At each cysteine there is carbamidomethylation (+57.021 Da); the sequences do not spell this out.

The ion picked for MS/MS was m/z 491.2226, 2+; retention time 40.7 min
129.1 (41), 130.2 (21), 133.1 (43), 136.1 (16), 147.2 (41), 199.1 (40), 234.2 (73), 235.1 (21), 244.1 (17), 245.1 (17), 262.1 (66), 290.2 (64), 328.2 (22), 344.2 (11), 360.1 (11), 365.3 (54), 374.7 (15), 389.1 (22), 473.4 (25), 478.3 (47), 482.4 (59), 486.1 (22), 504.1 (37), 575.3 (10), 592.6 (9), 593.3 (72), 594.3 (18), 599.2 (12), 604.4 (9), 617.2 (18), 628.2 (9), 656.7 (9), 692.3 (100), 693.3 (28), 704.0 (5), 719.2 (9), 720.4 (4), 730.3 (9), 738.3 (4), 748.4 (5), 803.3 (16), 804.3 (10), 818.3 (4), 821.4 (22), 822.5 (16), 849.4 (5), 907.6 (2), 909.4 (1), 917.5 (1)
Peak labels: y1 at 147.2, y2 at 234.2, y3 at 365.3, y4 at 478.3, y5 at 593.3, y6 at 692.3, y7 at 821.4, b2 at 290.2, b3 at 389.1, b4 at 504.1, b5 at 617.2, b6 at 748.4, y1-H2O at 129.1, y5-H2O at 575.3, b4-H2O at 486.1, b5-H2O at 599.2, b6-H2O at 730.3, b7-NH3 at 818.3, a1 at 133.1, a2 at 262.1, precursor-H2O²⁺ at 482.4, y5+i at 594.3, y6+i at 693.3
Proposed sequence: CEVDIMSK
Confidence in the match: firm
Modified residues: only the fixed ones
Formula: C39H68N10O15S2
Calculated monoisotopic mass: 980.4307 Da
Precursor mass error: -0.1 ppm
Matched intensity: 73%
Backbone bonds with an ion: 7 of 7
From protein: Bifunctional phosphoribosylaminoimidazole carboxylase/phosphoribosylaminoimidazole succinocarboxamide synthetase isoform X1 (paics, A0AB32TF25)
Location: 777-784
Residues the ladder does not order: none

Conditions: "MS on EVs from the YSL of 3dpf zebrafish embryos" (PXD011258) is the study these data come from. The sample was taken from Danio rerio. Sample conditions: material: extracellular vesicles. Proteolysis: trypsin. Precursors were fragmented using HCD; instrument: LTQ Orbitrap. Low-resolution MS/MS; allow 0.5 m/z on fragment masses.